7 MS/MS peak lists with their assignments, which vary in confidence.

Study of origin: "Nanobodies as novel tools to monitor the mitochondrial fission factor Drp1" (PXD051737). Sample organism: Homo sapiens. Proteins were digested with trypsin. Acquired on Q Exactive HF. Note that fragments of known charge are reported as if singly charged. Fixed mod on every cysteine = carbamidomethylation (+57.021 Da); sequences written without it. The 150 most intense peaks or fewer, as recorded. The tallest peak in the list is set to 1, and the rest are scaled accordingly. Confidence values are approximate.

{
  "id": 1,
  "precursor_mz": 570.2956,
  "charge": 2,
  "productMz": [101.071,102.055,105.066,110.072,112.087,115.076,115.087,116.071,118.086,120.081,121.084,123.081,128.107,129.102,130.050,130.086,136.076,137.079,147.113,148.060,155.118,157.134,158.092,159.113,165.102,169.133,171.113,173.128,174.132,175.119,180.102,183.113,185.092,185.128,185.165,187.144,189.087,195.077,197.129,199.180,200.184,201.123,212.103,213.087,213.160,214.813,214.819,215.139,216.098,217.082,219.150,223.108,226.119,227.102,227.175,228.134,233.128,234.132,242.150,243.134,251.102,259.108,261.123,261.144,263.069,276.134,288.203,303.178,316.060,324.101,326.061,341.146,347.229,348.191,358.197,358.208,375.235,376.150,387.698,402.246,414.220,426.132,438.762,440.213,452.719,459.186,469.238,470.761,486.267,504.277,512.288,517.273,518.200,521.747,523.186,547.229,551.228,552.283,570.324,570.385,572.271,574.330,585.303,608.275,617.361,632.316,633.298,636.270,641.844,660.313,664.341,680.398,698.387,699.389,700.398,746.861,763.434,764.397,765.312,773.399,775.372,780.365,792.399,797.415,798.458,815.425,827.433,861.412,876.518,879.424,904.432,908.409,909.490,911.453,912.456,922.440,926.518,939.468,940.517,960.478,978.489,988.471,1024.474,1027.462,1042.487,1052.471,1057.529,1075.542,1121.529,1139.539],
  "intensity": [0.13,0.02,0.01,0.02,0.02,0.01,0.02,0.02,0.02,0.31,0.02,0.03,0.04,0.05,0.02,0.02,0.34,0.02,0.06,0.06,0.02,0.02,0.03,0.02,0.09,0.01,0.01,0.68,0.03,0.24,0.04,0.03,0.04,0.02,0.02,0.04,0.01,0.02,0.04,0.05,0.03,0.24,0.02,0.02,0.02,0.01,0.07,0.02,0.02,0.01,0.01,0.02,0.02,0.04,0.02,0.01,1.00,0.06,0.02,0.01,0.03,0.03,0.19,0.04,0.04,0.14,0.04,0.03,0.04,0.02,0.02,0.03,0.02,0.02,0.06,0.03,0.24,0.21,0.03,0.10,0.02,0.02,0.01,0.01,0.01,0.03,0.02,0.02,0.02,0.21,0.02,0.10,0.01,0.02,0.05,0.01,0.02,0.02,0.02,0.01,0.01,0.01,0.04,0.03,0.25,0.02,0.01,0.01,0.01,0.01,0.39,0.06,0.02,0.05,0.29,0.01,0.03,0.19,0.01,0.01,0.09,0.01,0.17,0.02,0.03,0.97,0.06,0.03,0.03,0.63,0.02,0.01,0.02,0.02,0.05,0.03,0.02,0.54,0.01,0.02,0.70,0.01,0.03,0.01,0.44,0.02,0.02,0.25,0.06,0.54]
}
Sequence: TVFQFDVQR
How sure: very high
Alternative assignments: none
Bonds covered: 7 of 8 | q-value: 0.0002 | Precursor neutral mass: 1138.577 Da
Explained peaks: 101.071 [imm. Q], 112.087 [imm. R-NH3], 120.081 [imm. F], 121.084 [imm. F 13C], 158.092 [y(1)-NH3], 173.128 [a(2)], 174.132 [a(2) 13C], 175.119 [y(1)], 183.113 [b(2)-H2O], 201.123 [b(2)], 303.178 [y(2)], 348.191 [b(3)], 387.698 [y(6)-H2O^2], 402.246 [y(3)], 517.273 [y(4)], 664.341 [y(5)], 775.372 [y(6)-NH3], 792.399 [y(6)], 922.440 [y(7)-NH3], 939.468 [y(7)]

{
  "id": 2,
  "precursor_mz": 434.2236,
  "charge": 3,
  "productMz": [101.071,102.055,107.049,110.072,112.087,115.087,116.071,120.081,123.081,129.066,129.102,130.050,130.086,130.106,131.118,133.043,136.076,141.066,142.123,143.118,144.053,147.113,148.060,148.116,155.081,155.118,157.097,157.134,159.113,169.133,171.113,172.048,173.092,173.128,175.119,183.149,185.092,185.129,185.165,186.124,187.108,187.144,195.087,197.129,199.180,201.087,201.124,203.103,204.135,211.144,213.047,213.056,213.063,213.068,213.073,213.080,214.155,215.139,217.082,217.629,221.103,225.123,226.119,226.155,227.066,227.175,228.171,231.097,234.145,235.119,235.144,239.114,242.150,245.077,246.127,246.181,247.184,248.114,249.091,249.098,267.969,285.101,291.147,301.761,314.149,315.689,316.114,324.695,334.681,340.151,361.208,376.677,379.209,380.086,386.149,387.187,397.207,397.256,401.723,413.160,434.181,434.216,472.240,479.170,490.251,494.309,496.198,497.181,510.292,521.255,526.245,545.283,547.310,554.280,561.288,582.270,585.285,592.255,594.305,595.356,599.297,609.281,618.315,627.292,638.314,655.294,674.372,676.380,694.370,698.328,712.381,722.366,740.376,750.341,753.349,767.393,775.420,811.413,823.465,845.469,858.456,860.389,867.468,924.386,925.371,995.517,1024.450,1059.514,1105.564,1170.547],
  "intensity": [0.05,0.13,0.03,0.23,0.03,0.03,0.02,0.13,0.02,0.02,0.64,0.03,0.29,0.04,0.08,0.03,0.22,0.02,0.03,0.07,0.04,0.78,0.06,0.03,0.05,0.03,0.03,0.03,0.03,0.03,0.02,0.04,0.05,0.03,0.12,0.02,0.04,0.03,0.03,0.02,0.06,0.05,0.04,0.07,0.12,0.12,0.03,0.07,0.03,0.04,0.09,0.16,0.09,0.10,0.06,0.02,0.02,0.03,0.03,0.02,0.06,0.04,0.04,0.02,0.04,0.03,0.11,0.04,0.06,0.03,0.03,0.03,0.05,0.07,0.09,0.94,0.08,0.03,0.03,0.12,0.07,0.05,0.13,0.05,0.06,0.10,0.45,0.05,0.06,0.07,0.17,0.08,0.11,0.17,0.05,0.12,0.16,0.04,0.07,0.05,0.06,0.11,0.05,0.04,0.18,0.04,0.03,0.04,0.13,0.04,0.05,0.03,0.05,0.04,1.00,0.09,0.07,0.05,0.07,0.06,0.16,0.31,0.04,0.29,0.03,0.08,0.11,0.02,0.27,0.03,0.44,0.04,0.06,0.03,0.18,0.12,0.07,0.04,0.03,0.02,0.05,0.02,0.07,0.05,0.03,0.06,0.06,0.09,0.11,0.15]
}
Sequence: LQHM(ox)TLAEDVK
How sure: very high
Alternative assignments: none
Bonds covered: 9 of 10 | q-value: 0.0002 | Precursor neutral mass: 1299.649 Da
Explained peaks: 101.071 [imm. Q], 102.055 [imm. E], 110.072 [imm. H], 129.102 [y(1)-H2O], 130.086 [y(1)-NH3], 130.106 [y(1)-H2O 13C], 147.113 [y(1)], 148.116 [y(1) 13C], 157.134 [int LA-CO], 173.092 [int AE-CO], 185.129 [int LA], 187.144 [int TL-CO], 197.129 [int TL-H2O], 201.087 [int AE], 214.155 [a(2)], 215.139 [int TL], 217.082 [int ED-CO], 225.123 [b(2)-NH3], 227.066 [int ED-H2O], 228.171 [y(2)-H2O], 242.150 [b(2)], 245.077 [int ED], 246.181 [y(2)], 247.184 [y(2) 13C], 249.091 [int M(ox)T], 285.101 [int HM(ox)], 314.149 [b(5)^2], 316.114 [int AED], 361.208 [y(3)], 379.209 [b(3)], 386.149 [int HM(ox)T], 397.207 [b(7)-H2O^2], 413.160 [int QHM(ox)], 472.240 [y(4)-H2O], 490.251 [y(4)], 521.255 [y(9)-H2O^2], 526.245 [b(4)], 561.288 [y(5)], 585.285 [y(10)-H2O^2], 599.297 [a(5)], 609.281 [b(5)-H2O], 627.292 [b(5)], 674.372 [y(6)], 676.380 [b(6)-CH4SO], 712.381 [a(6)], 722.366 [b(6)-H2O], 740.376 [b(6)], 775.420 [y(7)], 811.413 [b(7)], 858.456 [y(8)-CH4SO], 995.517 [y(9)-CH4SO], 1059.514 [y(9)], 1170.547 [y(10)-NH3]

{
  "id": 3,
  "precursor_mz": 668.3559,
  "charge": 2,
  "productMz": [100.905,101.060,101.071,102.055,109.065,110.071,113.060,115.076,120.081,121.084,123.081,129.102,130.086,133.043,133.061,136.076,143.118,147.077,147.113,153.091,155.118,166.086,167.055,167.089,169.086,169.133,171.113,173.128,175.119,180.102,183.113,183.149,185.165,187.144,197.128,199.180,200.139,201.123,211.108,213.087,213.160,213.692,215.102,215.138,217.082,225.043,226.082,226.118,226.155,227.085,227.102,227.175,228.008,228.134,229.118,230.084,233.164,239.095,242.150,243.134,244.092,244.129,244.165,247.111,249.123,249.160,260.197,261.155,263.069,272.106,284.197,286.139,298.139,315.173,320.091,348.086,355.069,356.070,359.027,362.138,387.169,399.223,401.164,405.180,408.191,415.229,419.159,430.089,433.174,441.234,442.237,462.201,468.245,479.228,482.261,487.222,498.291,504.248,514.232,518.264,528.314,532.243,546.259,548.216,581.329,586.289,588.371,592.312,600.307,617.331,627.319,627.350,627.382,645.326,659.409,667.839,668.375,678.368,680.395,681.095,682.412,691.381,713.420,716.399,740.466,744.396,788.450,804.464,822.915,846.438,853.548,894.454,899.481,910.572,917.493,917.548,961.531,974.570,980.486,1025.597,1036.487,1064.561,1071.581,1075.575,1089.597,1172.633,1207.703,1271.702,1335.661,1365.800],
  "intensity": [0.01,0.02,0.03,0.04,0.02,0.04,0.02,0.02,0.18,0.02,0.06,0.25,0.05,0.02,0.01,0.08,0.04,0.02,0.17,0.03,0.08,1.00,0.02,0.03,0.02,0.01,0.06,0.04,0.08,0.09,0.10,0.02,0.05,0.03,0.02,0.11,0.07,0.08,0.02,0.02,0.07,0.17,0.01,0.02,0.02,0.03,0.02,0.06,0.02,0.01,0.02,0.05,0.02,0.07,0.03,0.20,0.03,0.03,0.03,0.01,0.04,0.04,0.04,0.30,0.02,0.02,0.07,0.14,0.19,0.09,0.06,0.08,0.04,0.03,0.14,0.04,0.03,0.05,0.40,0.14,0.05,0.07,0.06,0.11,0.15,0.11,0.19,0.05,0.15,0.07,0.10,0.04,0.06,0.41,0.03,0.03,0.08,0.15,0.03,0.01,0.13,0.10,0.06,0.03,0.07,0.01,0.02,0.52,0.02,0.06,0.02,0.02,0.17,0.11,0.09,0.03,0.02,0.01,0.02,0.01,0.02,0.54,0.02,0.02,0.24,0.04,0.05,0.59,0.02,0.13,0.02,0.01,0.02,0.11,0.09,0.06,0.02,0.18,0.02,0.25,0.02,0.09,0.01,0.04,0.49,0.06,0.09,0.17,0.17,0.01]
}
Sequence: VM(ox)DGLLVIAM(ox)NK
How sure: very high
Alternative assignments: none
Bonds covered: 10 of 11 | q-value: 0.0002 | Precursor neutral mass: 1334.697 Da
Explained peaks: 129.102 [y(1)-H2O], 130.086 [y(1)-NH3], 147.113 [y(1)], 183.113 [b(2)-CH4SO], 244.129 [y(2)-NH3], 247.111 [b(2)], 261.155 [y(2)], 284.197 [int GLL], 286.139 [int DGL], 298.139 [b(3)-CH4SO], 320.091 [int M(ox)DG], 362.138 [b(3)], 399.223 [int DGLL], 408.191 [y(3)], 415.229 [y(4)-CH4SO], 419.159 [b(4)], 433.174 [int M(ox)DGL], 462.201 [y(4)-NH3], 468.245 [b(5)-CH4SO], 479.228 [y(4)], 504.248 [a(5)], 514.232 [b(5)-H2O], 528.314 [y(5)-CH4SO], 532.243 [b(5)], 581.329 [b(6)-CH4SO], 592.312 [y(5)], 617.331 [a(6)], 627.319 [b(6)-H2O], 627.382 [y(6)-CH4SO], 645.326 [b(6)], 680.395 [b(7)-CH4SO], 691.381 [y(6)], 716.399 [a(7)], 740.466 [y(7)-CH4SO], 744.396 [b(7)], 804.464 [y(7)], 853.548 [y(8)-CH4SO], 910.572 [y(9)-CH4SO], 917.548 [y(8)], 974.570 [y(9)], 1025.597 [y(10)-CH4SO], 1071.581 [y(10)-H2O], 1089.597 [y(10)], 1172.633 [y(11)-CH4SO]

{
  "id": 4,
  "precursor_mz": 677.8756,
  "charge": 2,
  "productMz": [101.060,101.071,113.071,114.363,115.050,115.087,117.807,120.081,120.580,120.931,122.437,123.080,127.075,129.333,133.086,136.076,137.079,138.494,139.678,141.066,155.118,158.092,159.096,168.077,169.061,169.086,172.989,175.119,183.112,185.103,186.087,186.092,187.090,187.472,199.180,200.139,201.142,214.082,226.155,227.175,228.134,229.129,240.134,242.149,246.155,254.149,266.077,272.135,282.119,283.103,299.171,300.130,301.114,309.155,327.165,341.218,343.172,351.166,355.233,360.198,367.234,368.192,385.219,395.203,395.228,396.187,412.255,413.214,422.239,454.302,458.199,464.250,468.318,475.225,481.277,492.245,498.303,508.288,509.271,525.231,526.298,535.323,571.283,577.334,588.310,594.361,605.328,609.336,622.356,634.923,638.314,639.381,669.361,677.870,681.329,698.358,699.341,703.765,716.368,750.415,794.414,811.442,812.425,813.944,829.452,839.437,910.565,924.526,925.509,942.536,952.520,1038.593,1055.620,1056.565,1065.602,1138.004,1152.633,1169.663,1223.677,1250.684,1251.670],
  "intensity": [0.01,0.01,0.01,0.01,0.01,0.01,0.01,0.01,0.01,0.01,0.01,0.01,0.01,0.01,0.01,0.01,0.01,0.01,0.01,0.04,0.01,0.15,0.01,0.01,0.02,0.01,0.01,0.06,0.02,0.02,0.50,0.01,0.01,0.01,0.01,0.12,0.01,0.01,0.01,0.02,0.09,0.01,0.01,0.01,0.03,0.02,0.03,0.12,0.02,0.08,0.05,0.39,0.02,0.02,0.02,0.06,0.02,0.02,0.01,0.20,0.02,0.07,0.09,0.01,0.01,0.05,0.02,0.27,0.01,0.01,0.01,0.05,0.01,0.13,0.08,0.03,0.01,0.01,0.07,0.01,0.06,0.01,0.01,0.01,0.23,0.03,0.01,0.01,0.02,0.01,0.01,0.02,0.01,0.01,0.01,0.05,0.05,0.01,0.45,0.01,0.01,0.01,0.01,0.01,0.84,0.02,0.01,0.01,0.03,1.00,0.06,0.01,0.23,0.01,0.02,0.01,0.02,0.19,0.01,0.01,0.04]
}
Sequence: STGSRVQLLHEK
How sure: low
Alternative assignments: STGSVRQLLHEK [very low]
Precursor neutral mass: 1353.737 Da
Explained peaks, assuming the first: 101.071 [imm. Q], 199.180 [int LL-CO], 200.139 [int VQ-CO], 201.142 [int VQ-CO 13C], 227.175 [int LL], 228.134 [int VQ], 242.149 [int QL], 341.218 [int VQL], 355.233 [int QLL], 395.203 [y(3)-H2O], 396.187 [y(3)-NH3], 413.214 [y(3)], 454.302 [int VQLL], 508.288 [y(4)-H2O], 509.271 [y(4)-NH3], 526.298 [y(4)], 571.283 [b(6)-NH3], 588.310 [b(6)], 622.356 [y(5)-NH3], 639.381 [y(5)], 669.361 [prec-NH3^2], 677.870 [prec^2], 698.358 [b(7)-H2O], 699.341 [b(7)-NH3], 716.368 [b(7)], 750.415 [y(6)-NH3], 811.442 [b(8)-H2O], 812.425 [b(8)-NH3], 829.452 [b(8)], 924.526 [b(9)-H2O], 925.509 [b(9)-NH3], 942.536 [b(9)], 1250.684 [y(11)-NH3]

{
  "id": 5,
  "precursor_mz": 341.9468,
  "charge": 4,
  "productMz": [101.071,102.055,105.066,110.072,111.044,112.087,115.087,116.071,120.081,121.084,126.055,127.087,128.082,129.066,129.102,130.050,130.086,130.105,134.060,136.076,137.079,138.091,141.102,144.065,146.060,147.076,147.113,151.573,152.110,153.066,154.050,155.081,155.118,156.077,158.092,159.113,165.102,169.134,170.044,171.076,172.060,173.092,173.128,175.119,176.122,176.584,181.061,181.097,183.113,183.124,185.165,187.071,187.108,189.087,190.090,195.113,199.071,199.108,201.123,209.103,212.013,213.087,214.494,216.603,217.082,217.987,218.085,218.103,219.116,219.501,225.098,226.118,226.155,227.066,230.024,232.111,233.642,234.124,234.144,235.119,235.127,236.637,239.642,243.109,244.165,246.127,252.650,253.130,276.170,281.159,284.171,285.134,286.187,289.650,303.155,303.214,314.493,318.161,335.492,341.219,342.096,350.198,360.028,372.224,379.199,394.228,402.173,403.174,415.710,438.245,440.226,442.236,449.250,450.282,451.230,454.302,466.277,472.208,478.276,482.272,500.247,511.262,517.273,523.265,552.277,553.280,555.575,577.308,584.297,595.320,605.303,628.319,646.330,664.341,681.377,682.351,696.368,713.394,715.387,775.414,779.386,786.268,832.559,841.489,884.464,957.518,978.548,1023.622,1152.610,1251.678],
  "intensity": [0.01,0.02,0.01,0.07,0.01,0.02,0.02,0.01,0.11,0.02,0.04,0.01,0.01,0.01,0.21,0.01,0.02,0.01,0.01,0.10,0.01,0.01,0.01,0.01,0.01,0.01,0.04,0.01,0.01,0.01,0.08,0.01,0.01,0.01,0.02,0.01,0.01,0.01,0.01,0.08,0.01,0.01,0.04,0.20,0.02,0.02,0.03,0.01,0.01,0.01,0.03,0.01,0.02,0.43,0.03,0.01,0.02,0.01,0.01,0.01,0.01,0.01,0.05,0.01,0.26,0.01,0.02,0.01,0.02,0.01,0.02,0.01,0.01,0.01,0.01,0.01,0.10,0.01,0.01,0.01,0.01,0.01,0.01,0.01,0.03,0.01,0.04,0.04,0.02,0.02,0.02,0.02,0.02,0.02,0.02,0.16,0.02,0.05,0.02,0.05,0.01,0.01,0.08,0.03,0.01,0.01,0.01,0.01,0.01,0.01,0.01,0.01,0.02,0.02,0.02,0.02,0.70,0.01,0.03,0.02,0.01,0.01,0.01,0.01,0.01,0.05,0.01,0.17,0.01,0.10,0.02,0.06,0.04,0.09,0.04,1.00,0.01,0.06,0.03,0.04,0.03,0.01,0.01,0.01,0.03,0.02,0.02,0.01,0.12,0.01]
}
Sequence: LVSSHKPVQNQK
How sure: high
Alternative assignments: none
Bonds covered: 9 of 11 | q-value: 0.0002 | Precursor neutral mass: 1363.758 Da
Explained peaks: 101.071 [imm. Q], 110.072 [imm. H], 129.102 [y(1)-H2O], 130.086 [y(1)-NH3], 130.105 [y(1)-H2O 13C], 138.091 [y(2)^2], 147.113 [y(1)], 185.165 [a(2)], 195.113 [y(3)^2], 500.247 [y(4)-NH3], 517.273 [y(4)], 696.368 [y(6)-NH3], 713.394 [y(6)], 841.489 [y(7)], 978.548 [y(8)], 1152.610 [y(10)], 1251.678 [y(11)]

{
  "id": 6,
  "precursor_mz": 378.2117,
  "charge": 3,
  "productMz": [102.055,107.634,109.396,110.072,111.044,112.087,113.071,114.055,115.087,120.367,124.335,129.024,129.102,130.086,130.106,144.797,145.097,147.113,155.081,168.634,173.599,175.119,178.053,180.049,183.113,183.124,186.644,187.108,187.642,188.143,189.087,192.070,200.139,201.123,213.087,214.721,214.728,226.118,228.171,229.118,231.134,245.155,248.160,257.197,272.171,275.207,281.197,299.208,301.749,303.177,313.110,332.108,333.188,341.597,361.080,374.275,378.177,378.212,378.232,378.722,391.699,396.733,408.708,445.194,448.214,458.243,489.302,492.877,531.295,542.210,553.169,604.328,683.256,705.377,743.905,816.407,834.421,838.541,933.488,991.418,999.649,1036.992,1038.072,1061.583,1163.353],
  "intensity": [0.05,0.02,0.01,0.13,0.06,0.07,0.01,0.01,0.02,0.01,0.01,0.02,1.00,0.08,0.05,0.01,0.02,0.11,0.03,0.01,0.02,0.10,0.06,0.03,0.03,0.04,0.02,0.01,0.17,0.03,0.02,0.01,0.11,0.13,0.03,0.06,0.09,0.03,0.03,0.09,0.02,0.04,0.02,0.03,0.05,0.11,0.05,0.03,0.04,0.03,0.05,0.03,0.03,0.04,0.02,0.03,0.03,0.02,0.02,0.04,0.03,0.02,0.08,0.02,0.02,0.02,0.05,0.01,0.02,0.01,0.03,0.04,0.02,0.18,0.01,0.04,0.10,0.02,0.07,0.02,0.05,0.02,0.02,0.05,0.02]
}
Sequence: AKVETDDVKK
How sure: very high
Alternative assignments: none
Bonds covered: 9 of 9 | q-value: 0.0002 | Precursor neutral mass: 1131.613 Da
Explained peaks: 102.055 [imm. E], 129.102 [y(1)-H2O], 130.086 [y(1)-NH3], 130.106 [y(1)-H2O 13C], 147.113 [y(1)], 183.113 [b(2)-NH3], 187.642 [y(3)^2], 188.143 [y(3)^2 13C], 200.139 [b(2)], 245.155 [y(4)^2], 257.197 [y(2)-H2O], 275.207 [y(2)], 281.197 [b(3)-H2O], 299.208 [b(3)], 332.108 [int TDD], 374.275 [y(3)], 378.212 [prec^3], 408.708 [y(7)-H2O^2], 445.194 [int VETD], 458.243 [y(8)-H2O^2], 489.302 [y(4)], 531.295 [y(9)^2], 604.328 [y(5)], 705.377 [y(6)], 816.407 [y(7)-H2O], 834.421 [y(7)], 933.488 [y(8)], 1061.583 [y(9)]

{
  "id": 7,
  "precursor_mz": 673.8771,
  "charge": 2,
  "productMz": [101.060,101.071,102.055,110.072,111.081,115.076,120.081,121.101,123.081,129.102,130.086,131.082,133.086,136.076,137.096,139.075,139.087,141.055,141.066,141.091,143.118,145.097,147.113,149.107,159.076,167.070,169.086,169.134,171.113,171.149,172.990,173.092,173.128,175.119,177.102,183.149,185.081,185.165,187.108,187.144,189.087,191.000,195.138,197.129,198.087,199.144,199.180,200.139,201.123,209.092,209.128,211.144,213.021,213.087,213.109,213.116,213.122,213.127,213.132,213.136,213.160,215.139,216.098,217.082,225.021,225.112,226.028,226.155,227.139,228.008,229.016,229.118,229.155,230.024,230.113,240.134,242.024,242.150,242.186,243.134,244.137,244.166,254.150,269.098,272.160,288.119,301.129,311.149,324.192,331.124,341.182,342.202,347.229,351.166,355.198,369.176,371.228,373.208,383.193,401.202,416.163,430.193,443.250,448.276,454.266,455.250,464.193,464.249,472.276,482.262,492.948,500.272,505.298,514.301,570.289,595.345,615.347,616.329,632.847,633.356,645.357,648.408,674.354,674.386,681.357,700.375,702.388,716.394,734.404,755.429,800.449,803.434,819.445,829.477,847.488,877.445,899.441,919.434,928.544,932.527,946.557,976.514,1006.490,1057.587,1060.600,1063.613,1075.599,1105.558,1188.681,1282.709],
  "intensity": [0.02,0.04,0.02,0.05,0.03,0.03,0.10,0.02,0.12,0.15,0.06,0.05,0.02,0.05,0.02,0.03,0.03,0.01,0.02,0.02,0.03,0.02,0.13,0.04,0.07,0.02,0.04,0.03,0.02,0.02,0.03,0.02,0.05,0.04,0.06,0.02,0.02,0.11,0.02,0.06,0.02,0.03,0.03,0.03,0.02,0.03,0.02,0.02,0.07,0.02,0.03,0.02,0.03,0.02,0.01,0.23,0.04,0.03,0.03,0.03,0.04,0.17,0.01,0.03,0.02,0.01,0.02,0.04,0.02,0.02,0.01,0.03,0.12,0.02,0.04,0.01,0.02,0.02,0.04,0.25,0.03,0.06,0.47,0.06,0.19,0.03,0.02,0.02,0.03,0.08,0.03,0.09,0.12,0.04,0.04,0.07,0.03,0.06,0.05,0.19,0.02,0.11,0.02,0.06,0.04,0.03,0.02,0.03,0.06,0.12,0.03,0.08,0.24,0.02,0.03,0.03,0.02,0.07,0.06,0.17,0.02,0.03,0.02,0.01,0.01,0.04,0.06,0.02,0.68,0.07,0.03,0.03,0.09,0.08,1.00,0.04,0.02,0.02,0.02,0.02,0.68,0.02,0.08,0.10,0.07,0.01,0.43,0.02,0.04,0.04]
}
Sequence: KLEEM(ox)GLNLRK
How sure: high
Alternative assignments: none
Bonds covered: 4 of 10 | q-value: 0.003 | Precursor neutral mass: 1345.740 Da
Explained peaks: 102.055 [imm. E], 129.102 [y(1)-H2O], 130.086 [y(1)-NH3], 147.113 [y(1)], 242.186 [b(2)], 371.228 [b(3)], 472.276 [a(4)], 482.262 [b(4)-H2O], 500.272 [b(4)], 847.488 [y(7)], 1105.558 [y(9)]